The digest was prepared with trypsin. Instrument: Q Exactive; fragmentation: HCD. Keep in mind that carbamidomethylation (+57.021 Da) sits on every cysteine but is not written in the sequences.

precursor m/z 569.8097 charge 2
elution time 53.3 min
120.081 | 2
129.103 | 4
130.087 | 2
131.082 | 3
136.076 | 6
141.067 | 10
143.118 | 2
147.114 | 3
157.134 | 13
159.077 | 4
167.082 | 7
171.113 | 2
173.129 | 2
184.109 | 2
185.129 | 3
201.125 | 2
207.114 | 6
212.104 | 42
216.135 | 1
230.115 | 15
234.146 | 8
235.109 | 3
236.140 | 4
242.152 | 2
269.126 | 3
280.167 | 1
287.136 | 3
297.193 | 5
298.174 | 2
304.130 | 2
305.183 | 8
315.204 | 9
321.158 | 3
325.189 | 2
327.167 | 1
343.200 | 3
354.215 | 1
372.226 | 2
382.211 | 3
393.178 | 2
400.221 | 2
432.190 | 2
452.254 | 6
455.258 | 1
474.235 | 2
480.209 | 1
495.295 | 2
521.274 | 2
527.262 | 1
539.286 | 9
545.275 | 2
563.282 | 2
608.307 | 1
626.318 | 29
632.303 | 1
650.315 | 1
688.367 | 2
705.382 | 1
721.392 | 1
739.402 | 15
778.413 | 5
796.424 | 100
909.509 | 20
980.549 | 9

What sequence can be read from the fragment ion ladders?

Since the precursor at m/z 569.8097 has charge 2+, its neutral mass is 1137.605 Da.

With water plus a proton (19.018) as the starting point, the y ladder from the C-terminus reads:
y1 147.114: +128.096 = K
y2 234.146: +87.032 = S
y3 305.183: +71.037 = A
y4 452.254: +147.071 = F
y5 539.286: +87.032 = S
y6 626.318: +87.032 = S
y7 739.402: +113.084 = L/I
y8 796.424: +57.022 = G
y9 909.509: +113.085 = L/I
y10 980.549: +71.040 = A
What remains between the final y ion and the whole peptide (MH+)? 158.06 = tentatively A + S, or G + T, order unknown

Series: b; read from: N-terminus; start: a proton (1.007):
b2 159.077: +158.070 = tentatively A + S, or G + T, order unknown
b3 230.115: +71.038 = A
b4 343.200: +113.085 = L/I
b5 400.221: +57.021 = G

So far the sequence reads [158.070]ALGLSSFASK, with masses in place of the unread parts. Leu and Ile weigh the same, so both are written L.

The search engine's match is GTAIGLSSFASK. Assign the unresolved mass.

Gap 158.070 -> GT (158.069)
Peptide mass: 1137.603 Da (calculated).

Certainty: almost certain
Fragment ions:
796.424  y8
212.104  b3-H2O
626.318  y6
909.509  y9
739.402  y7
230.115  b3
157.134  int. AI-CO
141.067  b2-H2O
539.286  y5
315.204  a4
980.549  y10
305.183  y3
234.146  y2
207.114  int. SF-CO
452.254  y4
778.413  y8-H2O
129.103  y1-H2O
159.077  b2
185.129  int. AI
343.200  b4
147.114  y1
235.109  int. SF
382.211  b5-H2O
131.082  a2
171.113  int. IG
495.295  b6-H2O
400.221  b5
130.087  y1-NH3
120.081  imm F
201.125  int. LS
325.189  b4-H2O
173.129  int. LS-CO
521.274  y5-H2O
393.178  int. SSFA
143.118  int. IG-CO
242.152  int. AIG
372.226  a5
216.135  y2-H2O
608.307  y6-H2O
721.392  y7-H2O
455.258  y9(2+)